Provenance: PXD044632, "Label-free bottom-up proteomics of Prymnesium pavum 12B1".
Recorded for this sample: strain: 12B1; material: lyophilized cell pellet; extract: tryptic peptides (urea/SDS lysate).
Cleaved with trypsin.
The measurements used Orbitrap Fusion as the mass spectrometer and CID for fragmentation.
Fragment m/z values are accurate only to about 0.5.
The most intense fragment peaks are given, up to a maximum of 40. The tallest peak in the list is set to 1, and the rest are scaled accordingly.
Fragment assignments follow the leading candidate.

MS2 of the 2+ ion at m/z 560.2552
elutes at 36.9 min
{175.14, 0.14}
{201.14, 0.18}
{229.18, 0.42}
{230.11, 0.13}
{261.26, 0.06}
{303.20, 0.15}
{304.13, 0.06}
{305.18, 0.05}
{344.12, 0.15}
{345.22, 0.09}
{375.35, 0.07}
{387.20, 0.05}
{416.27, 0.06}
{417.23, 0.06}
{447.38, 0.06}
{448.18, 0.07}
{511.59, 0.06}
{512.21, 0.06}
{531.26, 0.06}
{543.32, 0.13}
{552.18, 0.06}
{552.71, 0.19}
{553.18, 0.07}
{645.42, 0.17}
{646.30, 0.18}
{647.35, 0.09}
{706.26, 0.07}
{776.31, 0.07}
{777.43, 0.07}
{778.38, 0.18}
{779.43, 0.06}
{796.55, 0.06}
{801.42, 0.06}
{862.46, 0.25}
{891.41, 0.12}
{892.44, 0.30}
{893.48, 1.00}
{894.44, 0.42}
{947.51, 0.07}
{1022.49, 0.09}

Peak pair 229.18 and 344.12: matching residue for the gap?
The residue matching the gap of 114.94 is aspartate (D), residue mass 115.03.

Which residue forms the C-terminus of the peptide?
The residue is arginine (R).

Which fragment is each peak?
175.14: y1, 201.14: a2, 229.18: b2, 303.20: y2, 344.12: b3, 416.27: y3, 531.26: y4, 645.42: y5, 776.31: y6, 891.41: y7

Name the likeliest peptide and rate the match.
VEDMNDIQR
Match confidence: 99%

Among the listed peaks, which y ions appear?
y1, y2, y3, y4, y5, y6 and y7.

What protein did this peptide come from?
Protein kinase domain-containing protein (AB1Y20_015708, A0AB34K279), residues 49 to 57; it is shared, with other genes numbering 1.

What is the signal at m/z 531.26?
Peak at m/z 531.26, assigned y4: the last 4 residues (DIQR), charge 1+.